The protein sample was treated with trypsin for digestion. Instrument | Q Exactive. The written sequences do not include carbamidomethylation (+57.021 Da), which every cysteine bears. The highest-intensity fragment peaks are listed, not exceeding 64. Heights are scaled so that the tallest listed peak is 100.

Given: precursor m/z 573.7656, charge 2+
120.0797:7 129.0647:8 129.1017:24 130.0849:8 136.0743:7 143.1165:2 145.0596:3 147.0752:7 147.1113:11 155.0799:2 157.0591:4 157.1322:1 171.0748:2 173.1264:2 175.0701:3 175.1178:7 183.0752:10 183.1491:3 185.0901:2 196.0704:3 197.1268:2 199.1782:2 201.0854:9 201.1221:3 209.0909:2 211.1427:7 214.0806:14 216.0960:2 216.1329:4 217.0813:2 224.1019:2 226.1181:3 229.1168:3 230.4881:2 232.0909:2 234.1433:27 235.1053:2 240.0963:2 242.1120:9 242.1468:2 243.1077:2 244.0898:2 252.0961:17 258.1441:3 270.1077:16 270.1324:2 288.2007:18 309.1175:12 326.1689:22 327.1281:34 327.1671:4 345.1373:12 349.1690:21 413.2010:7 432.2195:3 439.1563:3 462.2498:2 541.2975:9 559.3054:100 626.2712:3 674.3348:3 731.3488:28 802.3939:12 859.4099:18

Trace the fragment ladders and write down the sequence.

The precursor has m/z 573.7656 and charge 2+, which gives a neutral mass of 1145.517 Da.

y ladder from the C-terminus, baseline water + proton = 19.018:
y1 147.1113: +128.0935 = K
y2 234.1433: +87.0320 = S
y3 349.1690: +115.0257 = D
y4 462.2498: +113.0808 = L/I
y5 559.3054: +97.0556 = P
y6 674.3348: +115.0294 = D
y7 731.3488: +57.0140 = G
y8 802.3939: +71.0451 = A
y9 859.4099: +57.0160 = G
Remainder from the last y ion to MH+: 287.11 = a gap (could be T + W, in either order)

b fragments, read from the N-terminus, starting with one proton (1.007):
b2 201.0854: +200.0781 = a gap (could be A + E, in either order)
b4 345.1373: +144.0519 = a gap (could be G + S, in either order)

Joining the ladders at b 201.0854 and y 859.4099: 87.04 = S

Combined: <200.0781>SGAGDPLDSK. These steps give only the mass of each gap. L is written for L/I.

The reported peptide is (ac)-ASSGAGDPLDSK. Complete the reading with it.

- (ac)-AS: calculated 200.080, observed 200.0781
The whole peptide comes to 1145.520 Da, against 1145.517 measured.

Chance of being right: 0.99
Peaks accounted for: 129.0647: int(GA), 129.1017: y1-H2O, 130.0849: y1-NH3, 145.0596: int(SG), 147.0752: int(SS-CO), 147.1113: y1, 157.0591: int(SS-H2O), 175.0701: int(SS), 183.0752: b2-H2O, 183.1491: int(PL-CO), 201.0854: b2, 201.1221: int(LD-CO), 211.1427: int(PL), 214.0806: int(SSG-H2O), 216.0960: int(SGA), 216.1329: y2-H2O, 229.1168: int(LD), 232.0909: int(SSG), 234.1433: y2, 244.0898: int(AGD), 270.1077: b3-H2O, 326.1689: int(DPL), 327.1281: b4-H2O, 345.1373: b4, 349.1690: y3, 413.2010: int(PLDS), 462.2498: y4, 541.2975: y5-H2O, 559.3054: y5, 674.3348: y6, 731.3488: y7, 802.3939: y8, 859.4099: y9